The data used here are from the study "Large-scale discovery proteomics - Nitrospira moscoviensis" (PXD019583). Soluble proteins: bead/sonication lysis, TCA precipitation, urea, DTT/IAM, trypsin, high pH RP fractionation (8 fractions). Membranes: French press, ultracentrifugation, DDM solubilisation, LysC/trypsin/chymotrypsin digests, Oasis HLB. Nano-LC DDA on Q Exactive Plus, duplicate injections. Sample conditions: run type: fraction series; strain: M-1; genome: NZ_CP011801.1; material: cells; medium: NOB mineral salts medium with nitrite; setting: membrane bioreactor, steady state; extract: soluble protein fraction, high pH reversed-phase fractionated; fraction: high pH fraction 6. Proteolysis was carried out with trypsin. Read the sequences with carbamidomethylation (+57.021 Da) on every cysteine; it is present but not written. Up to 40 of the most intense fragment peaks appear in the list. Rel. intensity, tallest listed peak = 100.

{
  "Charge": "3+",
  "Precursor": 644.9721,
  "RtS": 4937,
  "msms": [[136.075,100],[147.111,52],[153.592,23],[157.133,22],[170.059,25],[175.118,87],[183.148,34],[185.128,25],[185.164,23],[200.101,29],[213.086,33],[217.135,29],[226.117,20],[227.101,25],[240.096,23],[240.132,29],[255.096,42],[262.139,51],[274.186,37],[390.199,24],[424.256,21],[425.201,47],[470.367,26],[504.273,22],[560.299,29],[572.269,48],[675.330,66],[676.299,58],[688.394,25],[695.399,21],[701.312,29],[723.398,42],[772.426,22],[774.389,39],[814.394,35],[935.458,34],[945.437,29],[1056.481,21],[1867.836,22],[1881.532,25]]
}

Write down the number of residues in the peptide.
16 residues.

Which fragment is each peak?
- 136.075: immonium Y
- 676.299: b6
- 147.111: y1
- 262.139: y2
- 572.269: y4
- 425.201: y3
- 814.394: y6
- 945.437: y7
- 701.312: y5
- 390.199: int(LEF)

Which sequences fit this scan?
1) GMTKEEIAQMLEFYDK 0.99